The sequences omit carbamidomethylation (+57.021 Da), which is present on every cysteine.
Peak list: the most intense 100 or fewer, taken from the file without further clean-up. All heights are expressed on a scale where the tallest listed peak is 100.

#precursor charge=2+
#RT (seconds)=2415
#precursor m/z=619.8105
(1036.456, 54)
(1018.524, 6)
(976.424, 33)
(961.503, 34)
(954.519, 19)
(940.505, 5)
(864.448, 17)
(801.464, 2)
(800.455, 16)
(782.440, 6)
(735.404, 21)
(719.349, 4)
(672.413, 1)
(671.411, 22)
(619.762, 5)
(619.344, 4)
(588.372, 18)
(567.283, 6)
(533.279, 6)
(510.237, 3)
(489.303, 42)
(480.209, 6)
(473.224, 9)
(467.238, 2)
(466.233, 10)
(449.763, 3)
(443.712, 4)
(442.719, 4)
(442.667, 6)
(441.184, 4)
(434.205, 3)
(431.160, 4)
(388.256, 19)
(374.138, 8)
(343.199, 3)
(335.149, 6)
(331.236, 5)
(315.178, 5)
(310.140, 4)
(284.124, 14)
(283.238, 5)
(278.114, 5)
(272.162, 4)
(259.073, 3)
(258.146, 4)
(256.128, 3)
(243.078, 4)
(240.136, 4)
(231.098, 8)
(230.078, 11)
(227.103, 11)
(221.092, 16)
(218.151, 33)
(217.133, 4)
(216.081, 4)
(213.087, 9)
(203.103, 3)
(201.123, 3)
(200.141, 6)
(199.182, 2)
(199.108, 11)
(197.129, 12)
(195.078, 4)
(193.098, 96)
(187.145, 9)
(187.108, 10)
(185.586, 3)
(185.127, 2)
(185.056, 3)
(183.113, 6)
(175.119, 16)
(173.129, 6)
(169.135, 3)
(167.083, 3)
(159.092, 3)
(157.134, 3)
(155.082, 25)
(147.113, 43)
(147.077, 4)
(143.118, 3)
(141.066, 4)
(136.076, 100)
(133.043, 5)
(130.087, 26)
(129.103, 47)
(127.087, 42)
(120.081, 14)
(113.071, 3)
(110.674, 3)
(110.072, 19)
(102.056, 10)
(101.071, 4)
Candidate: GYGPEM(+15.99)VTGLAK - near certain
Molecular formula: C54H87N13O18S | Calculated mass: 1237.6013 Da | Precursor mass error: +4.2 ppm | Cleavages seen: 10 of 11 | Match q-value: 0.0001 | Measured neutral mass: 1237.606 Da | Order not fixed by the main ion series: G1-Y2
Assignments: 147.113 is y1, 218.151 is y2, 331.236 is y3, 388.256 is y4, 489.303 is y5, 588.372 is y6, 735.404 is y7, 864.448 is y8, 961.503 is y9, 1018.524 is y10, 221.092 is b2, 278.114 is b3, 129.103 is y1-H2O, 130.087 is y1-NH3, 200.141 is y2-H2O, 201.123 is y2-NH3, 671.411 is y7-CH4SO, 800.455 is y8-CH4SO, 193.098 is a2, 127.087 is int(GP-CO), 155.082 is int(GP), 157.134 is int(LA-CO), 185.127 is int(LA), 199.108 is int(PE-CO), 227.103 is int(PE), 240.136 is int(VTG-H2O), 258.146 is int(VTG), 272.162 is int(TGL), 284.124 is int(GPE), 343.199 is int(TGLA), 374.138 is int(PEM(+15.99)), 431.160 is int(GPEM(+15.99)), 102.056 is imm(E), 136.076 is imm(Y), 672.413 is y7-CH4SO M+1, 801.464 is y8-CH4SO M+1

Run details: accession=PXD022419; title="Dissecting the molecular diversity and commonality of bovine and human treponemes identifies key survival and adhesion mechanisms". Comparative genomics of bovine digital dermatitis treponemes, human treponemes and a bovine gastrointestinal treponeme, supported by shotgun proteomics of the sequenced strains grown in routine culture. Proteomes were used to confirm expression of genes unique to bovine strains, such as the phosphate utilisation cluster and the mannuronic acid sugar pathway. Sample conditions: organism: Treponema sp. T19; material: cell pellet. Protease: trypsin. These spectra were measured on Q Exactive.